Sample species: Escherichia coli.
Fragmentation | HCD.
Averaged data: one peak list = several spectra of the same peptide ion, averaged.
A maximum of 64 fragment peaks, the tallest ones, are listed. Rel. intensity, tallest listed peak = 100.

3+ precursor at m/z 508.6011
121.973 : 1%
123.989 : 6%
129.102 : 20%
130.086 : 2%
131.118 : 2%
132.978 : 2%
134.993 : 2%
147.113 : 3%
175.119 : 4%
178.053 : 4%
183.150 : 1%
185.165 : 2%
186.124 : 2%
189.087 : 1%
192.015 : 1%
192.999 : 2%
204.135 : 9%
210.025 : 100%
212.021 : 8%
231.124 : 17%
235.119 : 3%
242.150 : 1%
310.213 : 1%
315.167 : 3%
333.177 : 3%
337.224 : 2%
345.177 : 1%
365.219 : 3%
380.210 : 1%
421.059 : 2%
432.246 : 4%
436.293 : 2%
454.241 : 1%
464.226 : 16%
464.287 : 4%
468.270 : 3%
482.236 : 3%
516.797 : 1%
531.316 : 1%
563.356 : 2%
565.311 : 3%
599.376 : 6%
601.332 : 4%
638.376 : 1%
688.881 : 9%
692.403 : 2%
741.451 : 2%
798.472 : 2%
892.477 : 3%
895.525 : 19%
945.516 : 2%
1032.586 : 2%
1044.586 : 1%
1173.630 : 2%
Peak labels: y1 +K 147.113, y2 +G 204.135, y3 +E 333.177, y4 +V 432.246, y5 +V 531.316, y7 +PL 741.451, y8 +G 798.472, y9 +P 895.525, y10 +H 1032.586, y10++ 516.797, y13++ +SEK 688.881, y1-H2O 129.102, y1-NH3 130.086, y2-H2O 186.124, y3-H2O 315.167, int(PLV) 310.213, int(SEK) 345.177, int(PGPL) 365.219, int(PGPLV) 464.287, int(SEKH) 482.236, int(PGPLVV) 563.356
Shortlist:
  M[Oxidation]SEKHPGPLVVEGK - 0.99
PTMs: oxidation on M1
Molecular formula: C66H110N18O21S
Share of listed intensity explained: 32%
Protein: Sulfite reductase [NADPH] hemoprotein beta-component (cysI, P17846)
Protein's organism: Escherichia coli
Residues the ladder does not order: S2-K4, P8-L9